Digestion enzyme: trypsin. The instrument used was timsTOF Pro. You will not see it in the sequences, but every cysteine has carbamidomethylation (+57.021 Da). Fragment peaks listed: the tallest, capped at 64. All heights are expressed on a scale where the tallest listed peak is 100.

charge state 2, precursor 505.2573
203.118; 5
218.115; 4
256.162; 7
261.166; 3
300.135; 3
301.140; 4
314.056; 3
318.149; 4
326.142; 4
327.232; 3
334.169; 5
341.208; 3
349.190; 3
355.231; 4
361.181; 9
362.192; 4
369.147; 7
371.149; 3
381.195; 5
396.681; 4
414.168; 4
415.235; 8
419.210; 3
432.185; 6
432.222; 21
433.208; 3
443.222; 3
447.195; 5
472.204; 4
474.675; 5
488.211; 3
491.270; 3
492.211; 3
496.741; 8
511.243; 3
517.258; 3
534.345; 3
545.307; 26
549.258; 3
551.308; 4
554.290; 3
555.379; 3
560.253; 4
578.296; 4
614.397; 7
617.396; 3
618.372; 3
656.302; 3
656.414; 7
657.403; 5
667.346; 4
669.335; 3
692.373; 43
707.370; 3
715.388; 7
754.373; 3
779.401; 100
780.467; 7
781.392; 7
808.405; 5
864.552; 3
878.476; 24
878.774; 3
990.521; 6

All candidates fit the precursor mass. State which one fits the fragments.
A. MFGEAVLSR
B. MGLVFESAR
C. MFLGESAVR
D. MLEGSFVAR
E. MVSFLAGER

MVSFLAGER, candidate E. Matches among the b and y ions: 1 for A, 1 for B, 1 for C, 1 for D and 8 for E.

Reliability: 0.99
Ion assignments: 203.118 a2, 300.135 b3-H2O, 318.149 b3, 361.181 y3, 381.195 y7-H2O(2+), 432.222 y4, 496.741 precursor-NH3(2+), 545.307 y5, 578.296 b5, 692.373 y6, 779.401 y7, 878.476 y8